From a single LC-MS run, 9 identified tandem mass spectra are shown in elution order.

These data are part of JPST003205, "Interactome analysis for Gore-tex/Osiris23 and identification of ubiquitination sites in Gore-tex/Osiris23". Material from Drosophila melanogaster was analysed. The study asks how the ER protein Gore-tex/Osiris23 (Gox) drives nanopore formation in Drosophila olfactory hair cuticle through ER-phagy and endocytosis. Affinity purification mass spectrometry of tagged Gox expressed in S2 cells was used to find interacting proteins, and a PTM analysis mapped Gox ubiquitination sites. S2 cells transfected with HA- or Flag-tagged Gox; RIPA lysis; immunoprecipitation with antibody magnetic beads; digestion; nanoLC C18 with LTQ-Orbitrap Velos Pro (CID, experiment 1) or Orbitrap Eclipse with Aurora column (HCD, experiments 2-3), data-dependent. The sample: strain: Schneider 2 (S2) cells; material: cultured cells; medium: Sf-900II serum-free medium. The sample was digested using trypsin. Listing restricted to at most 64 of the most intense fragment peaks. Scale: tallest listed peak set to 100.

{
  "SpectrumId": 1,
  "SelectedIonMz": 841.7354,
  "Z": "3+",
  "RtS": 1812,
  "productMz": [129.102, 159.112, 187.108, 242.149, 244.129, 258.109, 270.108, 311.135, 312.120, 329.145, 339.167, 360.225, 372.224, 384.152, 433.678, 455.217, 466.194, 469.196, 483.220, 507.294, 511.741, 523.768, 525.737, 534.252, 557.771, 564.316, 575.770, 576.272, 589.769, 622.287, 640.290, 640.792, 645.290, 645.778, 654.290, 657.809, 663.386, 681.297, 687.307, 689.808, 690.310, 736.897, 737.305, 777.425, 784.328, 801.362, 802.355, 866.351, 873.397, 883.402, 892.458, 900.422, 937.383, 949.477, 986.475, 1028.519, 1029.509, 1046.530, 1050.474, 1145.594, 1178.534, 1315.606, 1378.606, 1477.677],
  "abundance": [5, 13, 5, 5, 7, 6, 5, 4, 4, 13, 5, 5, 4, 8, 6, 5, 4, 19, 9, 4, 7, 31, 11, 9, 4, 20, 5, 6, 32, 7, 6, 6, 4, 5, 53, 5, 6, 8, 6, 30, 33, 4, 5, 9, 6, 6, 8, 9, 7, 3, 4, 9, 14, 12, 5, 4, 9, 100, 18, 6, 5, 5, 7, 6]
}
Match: SVEM(+15.99)HHEALQEAVPGDNVGFNVK (0.99)
Labelled peaks: 129.102 y1-18, 159.112 a2, 187.108 b2, 242.149 LQ internal, 258.109 QE internal, 270.108 PGD internal, 311.135 QEA-18 internal, 329.145 QEA internal, 360.225 y3, 384.152 PGDN internal, 433.678 b7^2, 469.196 b8^2, 483.220 PGDNV internal, 507.294 y4, 523.768 y10^2, 525.737 b9^2, 564.316 y5, 589.769 b10^2, 645.290 b11-18^2, 645.778 b11-17^2, 654.290 b11^2, 663.386 y6, 681.297 b12-17^2, 689.808 b12^2, 690.310 b12^2 iso1, 737.305 b6, 777.425 y7, 802.355 b7-64, 866.351 b7, 892.458 y8, 937.383 b8, 949.477 y9, 986.475 b9-64, 1028.519 y10-18, 1029.509 y10-17, 1046.530 y10, 1050.474 b9, 1145.594 y11, 1178.534 b10, 1378.606 b12, 1477.677 b13

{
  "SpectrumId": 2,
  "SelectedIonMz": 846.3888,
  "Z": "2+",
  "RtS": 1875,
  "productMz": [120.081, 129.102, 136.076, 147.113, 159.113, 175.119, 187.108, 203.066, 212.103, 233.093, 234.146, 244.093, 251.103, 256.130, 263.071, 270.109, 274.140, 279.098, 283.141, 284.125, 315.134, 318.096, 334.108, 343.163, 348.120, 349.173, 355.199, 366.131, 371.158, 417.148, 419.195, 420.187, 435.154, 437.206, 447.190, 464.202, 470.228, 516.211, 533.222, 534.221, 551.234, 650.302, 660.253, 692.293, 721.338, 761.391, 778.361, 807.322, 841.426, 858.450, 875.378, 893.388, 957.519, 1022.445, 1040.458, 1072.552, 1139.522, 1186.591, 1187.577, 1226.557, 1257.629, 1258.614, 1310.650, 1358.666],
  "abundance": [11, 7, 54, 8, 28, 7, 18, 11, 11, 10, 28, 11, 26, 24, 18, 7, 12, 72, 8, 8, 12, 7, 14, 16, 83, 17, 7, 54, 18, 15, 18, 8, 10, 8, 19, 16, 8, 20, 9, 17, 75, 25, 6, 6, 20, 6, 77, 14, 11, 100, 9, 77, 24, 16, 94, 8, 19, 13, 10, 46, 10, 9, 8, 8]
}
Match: M(+15.99)DATANDVPPEFNVR (0.99)
Labelled peaks: 120.081 imm. F, 175.119 y1, 263.071 b2, 270.109 b3-64, 334.108 b3, 371.158 b4-64, 417.148 b4-18, 435.154 b4, 761.391 y6, 841.426 y7-17, 858.450 y7, 957.519 y8, 1072.552 y9, 1186.591 y10, 1257.629 y11, 1358.666 y12

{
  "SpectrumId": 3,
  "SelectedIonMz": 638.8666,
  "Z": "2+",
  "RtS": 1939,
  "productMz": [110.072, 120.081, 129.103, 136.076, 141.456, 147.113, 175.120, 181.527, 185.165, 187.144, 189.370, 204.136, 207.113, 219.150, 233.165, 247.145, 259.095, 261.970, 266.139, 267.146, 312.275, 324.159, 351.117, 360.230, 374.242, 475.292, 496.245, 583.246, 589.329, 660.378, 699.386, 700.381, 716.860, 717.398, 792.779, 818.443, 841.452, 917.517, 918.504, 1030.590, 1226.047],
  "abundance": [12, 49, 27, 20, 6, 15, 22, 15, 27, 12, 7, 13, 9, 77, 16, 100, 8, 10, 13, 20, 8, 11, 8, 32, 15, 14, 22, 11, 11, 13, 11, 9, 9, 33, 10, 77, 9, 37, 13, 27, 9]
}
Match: VFIVTGANTGIGK (0.99)
Labelled peaks: 120.081 imm. F, 129.103 y1-18, 147.113 y1, 204.136 y2, 219.150 a2, 247.145 b2, 360.230 b3, 374.242 y4, 475.292 y5, 589.329 y6, 660.378 y7, 699.386 y8-18, 717.398 y8, 818.443 y9, 917.517 y10, 1030.590 y11

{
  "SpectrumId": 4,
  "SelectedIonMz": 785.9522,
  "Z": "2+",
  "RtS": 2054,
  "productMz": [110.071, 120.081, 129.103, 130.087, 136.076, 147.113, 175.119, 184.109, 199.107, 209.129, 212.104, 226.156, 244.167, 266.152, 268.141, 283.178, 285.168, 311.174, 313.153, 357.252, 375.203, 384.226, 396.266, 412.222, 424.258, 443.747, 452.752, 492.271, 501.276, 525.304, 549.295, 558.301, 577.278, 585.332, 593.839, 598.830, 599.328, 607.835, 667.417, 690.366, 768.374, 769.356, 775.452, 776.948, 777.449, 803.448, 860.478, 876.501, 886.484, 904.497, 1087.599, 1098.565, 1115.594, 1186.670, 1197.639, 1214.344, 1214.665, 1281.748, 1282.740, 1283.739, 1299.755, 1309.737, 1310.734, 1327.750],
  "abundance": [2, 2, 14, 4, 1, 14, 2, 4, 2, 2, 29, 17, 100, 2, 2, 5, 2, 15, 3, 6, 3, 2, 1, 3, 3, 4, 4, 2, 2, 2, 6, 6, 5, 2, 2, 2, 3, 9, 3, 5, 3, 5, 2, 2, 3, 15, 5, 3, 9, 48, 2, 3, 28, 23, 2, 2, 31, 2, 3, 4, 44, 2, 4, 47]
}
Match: QRYELLTPNVIPK (0.99)
Labelled peaks: 129.103 y1-18, 130.087 y1-17, 136.076 imm. Y, 147.113 y1, 184.109 PN-28 internal, 199.107 TP internal, 212.104 PN internal, 226.156 y2-18, 244.167 y2, 268.141 b2-17, 285.168 b2, 311.174 PNV internal, 313.153 TPN internal, 357.252 y3, 412.222 TPNV internal, 424.258 PNVI internal, 443.747 b7-18^2, 452.752 b7^2, 492.271 b8-18^2, 501.276 b8^2, 549.295 b9-18^2, 558.301 b9^2, 577.278 b4, 598.830 b10-18^2, 599.328 b10-17^2, 607.835 b10^2, 667.417 y6, 690.366 b5, 775.452 a6, 776.948 prec-18^2, 777.449 prec-17^2, 803.448 b6, 876.501 a7, 886.484 b7-18, 904.497 b7, 1087.599 a9, 1098.565 b9-17, 1115.594 b9, 1186.670 a10, 1197.639 b10-17, 1214.665 b10, 1299.755 a11, 1309.737 b11-18, 1310.734 b11-17, 1327.750 b11

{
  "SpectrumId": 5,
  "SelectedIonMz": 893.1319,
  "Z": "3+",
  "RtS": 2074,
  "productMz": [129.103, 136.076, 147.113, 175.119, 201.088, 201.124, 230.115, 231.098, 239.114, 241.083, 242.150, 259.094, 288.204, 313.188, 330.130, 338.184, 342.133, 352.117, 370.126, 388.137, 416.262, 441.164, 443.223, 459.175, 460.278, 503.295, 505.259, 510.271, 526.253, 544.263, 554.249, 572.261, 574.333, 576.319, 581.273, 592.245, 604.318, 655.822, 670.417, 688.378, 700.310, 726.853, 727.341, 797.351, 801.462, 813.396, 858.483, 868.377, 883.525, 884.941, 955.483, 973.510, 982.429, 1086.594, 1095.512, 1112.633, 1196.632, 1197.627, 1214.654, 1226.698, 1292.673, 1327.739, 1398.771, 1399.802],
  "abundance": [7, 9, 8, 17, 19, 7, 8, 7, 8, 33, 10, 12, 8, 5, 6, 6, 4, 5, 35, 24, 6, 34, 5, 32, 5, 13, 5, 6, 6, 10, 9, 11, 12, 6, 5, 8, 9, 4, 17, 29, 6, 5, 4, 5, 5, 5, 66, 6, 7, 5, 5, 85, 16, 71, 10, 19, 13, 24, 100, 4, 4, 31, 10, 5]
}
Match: THVQDSEAGGITQQIGATNVPIEAIK (0.90)
Labelled peaks: 129.103 y1-18, 147.113 y1, 239.114 b2, 338.184 b3, 460.278 y4, 581.273 b5, 670.417 y6, 726.853 b14^2, 797.351 b7, 868.377 b8, 883.525 y8, 982.429 b10, 1095.512 b11, 1112.633 y11

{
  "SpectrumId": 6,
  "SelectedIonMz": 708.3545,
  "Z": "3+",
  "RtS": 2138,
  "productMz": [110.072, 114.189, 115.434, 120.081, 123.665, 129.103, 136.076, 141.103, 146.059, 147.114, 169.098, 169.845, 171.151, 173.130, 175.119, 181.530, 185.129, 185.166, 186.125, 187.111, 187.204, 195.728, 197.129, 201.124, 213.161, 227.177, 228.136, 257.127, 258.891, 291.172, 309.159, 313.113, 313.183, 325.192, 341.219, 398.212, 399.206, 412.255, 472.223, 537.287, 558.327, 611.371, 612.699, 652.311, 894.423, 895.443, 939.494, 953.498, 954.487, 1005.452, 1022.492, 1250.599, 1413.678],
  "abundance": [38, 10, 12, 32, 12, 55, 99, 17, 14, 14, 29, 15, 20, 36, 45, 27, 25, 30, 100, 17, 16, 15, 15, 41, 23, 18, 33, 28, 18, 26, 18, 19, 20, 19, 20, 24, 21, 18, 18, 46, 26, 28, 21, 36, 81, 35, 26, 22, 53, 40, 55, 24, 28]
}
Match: GAQAAIVVYDIQNQDSFQR (0.90)
Labelled peaks: 120.081 imm. F, 136.076 imm. Y, 175.119 y1, 257.127 b3, 399.206 b5, 537.287 y4, 652.311 y5, 894.423 y7, 1005.452 y8-17, 1022.492 y8, 1250.599 y10, 1413.678 y11

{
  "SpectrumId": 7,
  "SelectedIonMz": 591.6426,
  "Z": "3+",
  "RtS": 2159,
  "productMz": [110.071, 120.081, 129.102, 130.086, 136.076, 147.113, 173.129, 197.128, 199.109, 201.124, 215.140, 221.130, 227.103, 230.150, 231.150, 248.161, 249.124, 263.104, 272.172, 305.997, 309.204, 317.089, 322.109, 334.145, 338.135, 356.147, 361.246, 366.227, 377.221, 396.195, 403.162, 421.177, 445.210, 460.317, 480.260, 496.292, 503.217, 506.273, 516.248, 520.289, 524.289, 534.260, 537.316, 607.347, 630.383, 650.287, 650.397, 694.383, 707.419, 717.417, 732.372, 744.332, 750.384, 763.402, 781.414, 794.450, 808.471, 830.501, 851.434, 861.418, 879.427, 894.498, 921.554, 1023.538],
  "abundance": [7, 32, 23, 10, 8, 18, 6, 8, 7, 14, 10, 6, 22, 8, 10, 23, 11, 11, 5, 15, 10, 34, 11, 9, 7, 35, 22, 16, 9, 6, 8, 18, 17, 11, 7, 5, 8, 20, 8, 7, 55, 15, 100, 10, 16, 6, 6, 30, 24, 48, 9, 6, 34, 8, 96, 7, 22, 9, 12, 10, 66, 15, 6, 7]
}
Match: KTFFPEEISSM(+15.99)VLTK (0.99)
Labelled peaks: 120.081 imm. F, 129.102 y1-18, 130.086 y1-17, 147.113 y1, 173.129 IS-28 internal, 197.128 LT-18 internal, 199.109 PE-28 internal, 201.124 IS internal, 215.140 LT internal, 221.130 TF-28 internal, 227.103 PE internal, 230.150 b2, 248.161 y2, 249.124 TF internal, 322.109 SSM(+15.99) internal, 334.145 SM(+15.99)V internal, 338.135 PEE-18 internal, 356.147 PEE internal, 361.246 y3, 377.221 b3, 396.195 TFF internal, 421.177 SSM(+15.99)V internal, 460.317 y4, 496.292 a4, 503.217 FPEE internal, 506.273 b4-18, 524.289 b4, 607.347 y5, 630.383 y6-64, 694.383 y6, 717.417 y7-64, 732.372 b6-18, 750.384 b6, 763.402 y7-18, 781.414 y7, 830.501 y8-64, 851.434 a7, 861.418 b7-18, 879.427 b7, 894.498 y8, 1023.538 y9

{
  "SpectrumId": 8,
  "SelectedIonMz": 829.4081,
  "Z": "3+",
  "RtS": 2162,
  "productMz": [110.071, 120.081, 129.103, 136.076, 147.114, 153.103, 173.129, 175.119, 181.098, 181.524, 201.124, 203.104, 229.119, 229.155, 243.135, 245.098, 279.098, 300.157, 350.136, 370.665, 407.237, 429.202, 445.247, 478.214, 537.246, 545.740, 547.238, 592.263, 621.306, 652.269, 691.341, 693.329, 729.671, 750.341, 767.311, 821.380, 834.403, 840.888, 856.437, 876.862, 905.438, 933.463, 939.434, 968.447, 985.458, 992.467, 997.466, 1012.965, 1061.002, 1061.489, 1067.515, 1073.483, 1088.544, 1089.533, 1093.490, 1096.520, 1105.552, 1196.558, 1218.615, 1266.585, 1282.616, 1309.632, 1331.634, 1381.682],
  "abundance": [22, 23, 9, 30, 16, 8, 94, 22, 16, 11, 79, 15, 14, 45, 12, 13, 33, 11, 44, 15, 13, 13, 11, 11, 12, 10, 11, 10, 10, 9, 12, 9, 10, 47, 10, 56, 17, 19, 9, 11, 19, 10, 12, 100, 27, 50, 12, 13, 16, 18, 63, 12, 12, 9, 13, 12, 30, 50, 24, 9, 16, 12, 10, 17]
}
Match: TVAFHHEYPWILSASDDQTIR (0.90)
Labelled peaks: 110.071 imm. H, 120.081 imm. F, 136.076 imm. Y, 173.129 a2, 175.119 y1, 201.124 b2, 691.341 b11^2, 834.403 y7, 905.438 y8, 985.458 b8, 992.467 y9, 1105.552 y10, 1381.682 b11

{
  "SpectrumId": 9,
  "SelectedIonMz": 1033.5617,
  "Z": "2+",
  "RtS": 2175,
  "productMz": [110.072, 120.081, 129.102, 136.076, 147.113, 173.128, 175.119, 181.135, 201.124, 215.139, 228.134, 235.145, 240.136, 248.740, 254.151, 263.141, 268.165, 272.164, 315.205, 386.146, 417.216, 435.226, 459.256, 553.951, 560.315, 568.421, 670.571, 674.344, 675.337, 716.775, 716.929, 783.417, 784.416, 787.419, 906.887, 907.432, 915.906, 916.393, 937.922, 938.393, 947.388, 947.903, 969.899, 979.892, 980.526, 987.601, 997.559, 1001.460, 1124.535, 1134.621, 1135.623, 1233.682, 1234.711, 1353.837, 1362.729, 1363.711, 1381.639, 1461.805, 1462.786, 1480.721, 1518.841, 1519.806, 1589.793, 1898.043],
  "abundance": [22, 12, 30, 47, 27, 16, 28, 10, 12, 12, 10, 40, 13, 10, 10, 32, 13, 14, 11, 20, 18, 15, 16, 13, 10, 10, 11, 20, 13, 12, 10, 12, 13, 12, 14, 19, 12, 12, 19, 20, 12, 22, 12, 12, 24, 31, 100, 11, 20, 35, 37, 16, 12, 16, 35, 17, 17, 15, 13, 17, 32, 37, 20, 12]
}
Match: YVATLGVEVHPLIFHTNR (0.99)
Labelled peaks: 110.072 imm. H, 120.081 imm. F, 136.076 imm. Y, 175.119 y1, 215.139 TL internal, 235.145 a2, 254.151 VAT-18 internal, 263.141 b2, 272.164 VAT internal, 417.216 b4-18, 435.226 b4, 674.344 y5, 787.419 y6, 980.526 y8-17, 997.559 y8, 1134.621 y9, 1135.623 y9 iso1, 1233.682 y10, 1362.729 y11, 1461.805 y12, 1518.841 y13